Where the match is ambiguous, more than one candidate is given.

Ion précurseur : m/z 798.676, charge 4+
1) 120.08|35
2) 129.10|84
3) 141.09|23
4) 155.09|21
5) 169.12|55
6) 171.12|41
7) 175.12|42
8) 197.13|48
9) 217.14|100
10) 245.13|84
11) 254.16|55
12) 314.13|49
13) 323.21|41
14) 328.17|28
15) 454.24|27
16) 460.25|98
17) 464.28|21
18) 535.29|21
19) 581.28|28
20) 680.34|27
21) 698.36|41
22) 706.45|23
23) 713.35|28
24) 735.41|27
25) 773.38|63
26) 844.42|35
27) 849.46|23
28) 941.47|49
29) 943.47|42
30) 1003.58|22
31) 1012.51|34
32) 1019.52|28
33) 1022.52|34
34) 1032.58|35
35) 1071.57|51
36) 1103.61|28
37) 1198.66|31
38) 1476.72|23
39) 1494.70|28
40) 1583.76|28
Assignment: GVPFTPTPGPVVAPKPRPSAPEAPAPTDVGER
Match probability: 60%
Neutral mass: 3190.675 Da
Annotation:
129.10 → a2+
175.12 → y1+
314.13 → int PTD
460.25 → y4+
773.38 → y7+
844.42 → y8+
941.47 → y9+
1012.51 → y10+
1071.57 → y21++
1476.72 → y15-NH3+

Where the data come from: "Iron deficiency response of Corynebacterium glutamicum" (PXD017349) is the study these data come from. Organism: Corynebacterium glutamicum ATCC 13032. Recorded for this sample: strain: ATCC 13032; genotype: wild type; material: cells; medium: glucose minimal medium; time: late exponential phase; treatment: regular iron; dose: 36 µM iron. Peptides were produced with trypsin as the protease. Note that the instrument was TripleTOF 6600.